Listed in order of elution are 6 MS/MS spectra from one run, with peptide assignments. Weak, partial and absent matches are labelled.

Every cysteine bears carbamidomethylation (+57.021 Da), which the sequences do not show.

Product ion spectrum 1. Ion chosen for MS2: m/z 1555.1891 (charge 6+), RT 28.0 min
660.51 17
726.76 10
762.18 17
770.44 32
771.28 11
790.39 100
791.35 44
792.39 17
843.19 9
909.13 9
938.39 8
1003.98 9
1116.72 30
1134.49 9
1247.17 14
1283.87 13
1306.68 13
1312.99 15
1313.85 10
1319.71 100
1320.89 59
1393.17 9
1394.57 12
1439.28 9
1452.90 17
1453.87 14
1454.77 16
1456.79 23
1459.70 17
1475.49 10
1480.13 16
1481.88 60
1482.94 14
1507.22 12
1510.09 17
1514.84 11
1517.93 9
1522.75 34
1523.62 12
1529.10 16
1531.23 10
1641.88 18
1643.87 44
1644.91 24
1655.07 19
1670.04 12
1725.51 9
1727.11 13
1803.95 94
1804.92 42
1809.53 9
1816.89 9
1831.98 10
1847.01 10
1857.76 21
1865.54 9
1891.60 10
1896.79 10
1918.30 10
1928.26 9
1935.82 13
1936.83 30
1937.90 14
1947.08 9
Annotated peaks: none made
Call: not identified

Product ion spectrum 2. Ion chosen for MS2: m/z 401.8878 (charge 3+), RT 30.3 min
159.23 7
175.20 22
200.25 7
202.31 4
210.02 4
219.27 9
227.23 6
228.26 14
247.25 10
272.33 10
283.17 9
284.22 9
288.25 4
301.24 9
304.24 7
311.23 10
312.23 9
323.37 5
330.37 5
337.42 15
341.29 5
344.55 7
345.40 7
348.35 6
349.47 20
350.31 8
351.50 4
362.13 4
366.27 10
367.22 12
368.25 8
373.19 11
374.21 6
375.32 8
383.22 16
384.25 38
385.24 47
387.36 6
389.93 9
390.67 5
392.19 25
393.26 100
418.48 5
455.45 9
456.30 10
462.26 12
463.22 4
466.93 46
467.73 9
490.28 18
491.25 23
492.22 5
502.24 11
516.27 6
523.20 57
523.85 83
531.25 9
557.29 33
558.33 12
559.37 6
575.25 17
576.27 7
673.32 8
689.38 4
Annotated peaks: 175.20 [y1], 304.24 [y2], 516.27 [y4], 466.93 [y7++], 523.20 [y8++], 349.47 [y8+++], 373.19 [y9+++], 159.23 [b2], 272.33 [b3], 384.25 [b7-H2O++ or y6-H2O++], 393.26 [y6++ or b7++]
Call: SALFLRPDER
Probability correct: 85%
Mods: none
Elemental formula: C53H86N16O16
Error: +0.7 ppm
From protein: SAP domain-containing protein (CHLRE_13g607500v5, A0A2K3D1K3)

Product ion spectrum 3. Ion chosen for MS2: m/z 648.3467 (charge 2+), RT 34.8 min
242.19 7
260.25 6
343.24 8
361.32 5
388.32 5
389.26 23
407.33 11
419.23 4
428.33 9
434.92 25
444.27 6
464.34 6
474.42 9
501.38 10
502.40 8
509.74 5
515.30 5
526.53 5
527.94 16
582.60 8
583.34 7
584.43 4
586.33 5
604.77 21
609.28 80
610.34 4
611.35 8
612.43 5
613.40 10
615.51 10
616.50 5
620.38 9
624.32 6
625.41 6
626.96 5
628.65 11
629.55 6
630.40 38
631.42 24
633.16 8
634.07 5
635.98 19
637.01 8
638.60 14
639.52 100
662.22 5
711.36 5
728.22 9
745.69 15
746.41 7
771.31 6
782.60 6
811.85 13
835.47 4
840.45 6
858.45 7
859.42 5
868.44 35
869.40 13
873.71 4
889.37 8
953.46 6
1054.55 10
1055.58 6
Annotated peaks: 343.24 [y3], 444.27 [y4], 515.30 [y5], 771.31 [y7], 868.44 [y8], 434.92 [y8++], 1054.55 [y9], 527.94 [y9++], 242.19 [b2], 428.33 [b3], 953.46 [b8], 835.47 [b7-NH3], 639.52 [prec-H2O++], 869.40 [y8 isotope], 1055.58 [y9 isotope]
Call: QLWPQQATPAR
Probability correct: 90%
Mods: none
Elemental formula: C58H90N18O16
Error: +0.5 ppm
From protein: RRM domain-containing protein (CHLRE_14g633400v5, A0A2K3CZ00)

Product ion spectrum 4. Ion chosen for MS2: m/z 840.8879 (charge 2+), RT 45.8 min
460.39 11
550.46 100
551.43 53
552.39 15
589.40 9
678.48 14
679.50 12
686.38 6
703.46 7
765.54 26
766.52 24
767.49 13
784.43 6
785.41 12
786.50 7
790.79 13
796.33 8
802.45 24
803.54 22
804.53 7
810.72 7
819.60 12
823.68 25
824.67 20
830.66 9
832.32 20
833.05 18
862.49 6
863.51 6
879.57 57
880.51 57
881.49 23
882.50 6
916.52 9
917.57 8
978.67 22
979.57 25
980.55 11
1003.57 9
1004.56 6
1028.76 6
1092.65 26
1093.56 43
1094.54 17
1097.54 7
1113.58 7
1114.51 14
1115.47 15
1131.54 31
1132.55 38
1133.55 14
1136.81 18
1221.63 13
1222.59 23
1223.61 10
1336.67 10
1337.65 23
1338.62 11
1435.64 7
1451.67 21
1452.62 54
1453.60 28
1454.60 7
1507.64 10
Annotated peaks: none made
Call: no confident match

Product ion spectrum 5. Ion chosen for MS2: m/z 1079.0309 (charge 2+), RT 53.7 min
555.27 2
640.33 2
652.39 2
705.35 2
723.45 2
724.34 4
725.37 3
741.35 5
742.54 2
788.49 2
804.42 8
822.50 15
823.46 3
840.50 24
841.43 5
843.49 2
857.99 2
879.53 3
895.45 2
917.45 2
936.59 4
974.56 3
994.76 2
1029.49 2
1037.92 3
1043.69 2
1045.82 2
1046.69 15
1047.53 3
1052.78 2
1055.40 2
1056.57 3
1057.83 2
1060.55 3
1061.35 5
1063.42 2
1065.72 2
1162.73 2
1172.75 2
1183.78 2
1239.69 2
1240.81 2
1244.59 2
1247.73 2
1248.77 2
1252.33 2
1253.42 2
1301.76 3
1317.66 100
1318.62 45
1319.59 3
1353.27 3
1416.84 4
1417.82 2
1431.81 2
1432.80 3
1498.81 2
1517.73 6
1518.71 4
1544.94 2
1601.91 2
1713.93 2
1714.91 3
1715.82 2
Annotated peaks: 879.53 [y7], 1317.66 [y11], 1416.84 [y12], 1517.73 [y13], 936.59 [y17++], 640.33 [b7], 741.35 [b8], 840.50 [b9], 723.45 [b8-H2O], 822.50 [b9-H2O], 742.54 [b8 isotope], 841.43 [b9 isotope], 1318.62 [y11 isotope], 1417.82 [y12 isotope], 1518.71 [y13 isotope]
Call: AVDPASVTVPPEDFPSMLER
Probability correct: 90%
Mods: none
Elemental formula: C95H149N23O32S
Error: +0.6 ppm
From protein: peptidylprolyl isomerase (CHLRE_01g001750v5, A8JD56)

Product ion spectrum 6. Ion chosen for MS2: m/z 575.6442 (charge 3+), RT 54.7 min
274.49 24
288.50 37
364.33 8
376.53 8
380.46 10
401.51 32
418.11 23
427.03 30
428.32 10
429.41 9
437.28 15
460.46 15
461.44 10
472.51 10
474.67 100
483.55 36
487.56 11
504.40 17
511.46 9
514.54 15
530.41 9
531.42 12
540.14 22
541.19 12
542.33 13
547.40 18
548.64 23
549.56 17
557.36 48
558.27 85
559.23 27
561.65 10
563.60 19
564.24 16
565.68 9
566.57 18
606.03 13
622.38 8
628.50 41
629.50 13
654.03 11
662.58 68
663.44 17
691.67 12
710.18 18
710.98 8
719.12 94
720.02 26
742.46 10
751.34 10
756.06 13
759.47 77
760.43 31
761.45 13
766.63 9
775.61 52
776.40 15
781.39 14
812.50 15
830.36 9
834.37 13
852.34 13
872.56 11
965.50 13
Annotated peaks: none made
Call: unassigned

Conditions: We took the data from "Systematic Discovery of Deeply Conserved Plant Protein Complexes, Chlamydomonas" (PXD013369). The sample was sourced from Chlamydomonas reinhardtii. Protease: trypsin. Fragmentation mode: CID. Low-resolution MS/MS; allow 0.5 m/z on fragment masses.